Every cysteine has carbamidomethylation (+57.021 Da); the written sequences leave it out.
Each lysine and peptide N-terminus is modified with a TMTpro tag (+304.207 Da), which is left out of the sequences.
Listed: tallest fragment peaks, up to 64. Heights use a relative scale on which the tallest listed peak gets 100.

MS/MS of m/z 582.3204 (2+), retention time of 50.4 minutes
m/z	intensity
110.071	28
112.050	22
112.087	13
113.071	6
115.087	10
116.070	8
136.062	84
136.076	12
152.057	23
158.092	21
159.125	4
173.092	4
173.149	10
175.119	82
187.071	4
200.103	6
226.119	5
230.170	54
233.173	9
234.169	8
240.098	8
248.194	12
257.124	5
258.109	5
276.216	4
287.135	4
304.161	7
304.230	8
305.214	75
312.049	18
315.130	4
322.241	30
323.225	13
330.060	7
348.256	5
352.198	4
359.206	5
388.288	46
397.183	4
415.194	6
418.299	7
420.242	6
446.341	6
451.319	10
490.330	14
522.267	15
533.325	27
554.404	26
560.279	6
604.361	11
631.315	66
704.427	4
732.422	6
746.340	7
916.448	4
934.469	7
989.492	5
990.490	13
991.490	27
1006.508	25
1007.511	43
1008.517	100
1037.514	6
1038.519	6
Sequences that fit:
- LDAQQER | 99%
Theoretical neutral mass: 1162.6267 Da; Precursor error: -0.4 ppm; Matched intensity: 31%; Source protein: Gamma-tubulin complex component 5 (TUBGCP5, Q96RT8); Position in protein: 11-17; Species: Homo sapiens; Residues whose order the peaks leave open: none
Peak labels: imm(R-17) at 112.087, y1-17 at 158.092, y1 at 175.119, y2-17 at 287.135, y2 at 304.161, whole tag at 305.214, int. DAQ at 315.130, y3-17 at 415.194, b1 at 418.299, b2 at 533.325, y4 at 560.279, b3 at 604.361, y5 at 631.315, a4 at 704.427, b4 at 732.422, y6 at 746.340

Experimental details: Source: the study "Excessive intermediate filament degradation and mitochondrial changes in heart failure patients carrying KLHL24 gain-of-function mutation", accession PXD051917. The specimen is from Homo sapiens. Proteins were subjected to digestion with trypsin. The mass spectrometer used was Orbitrap Exploris 480, with HCD as the fragmentation method.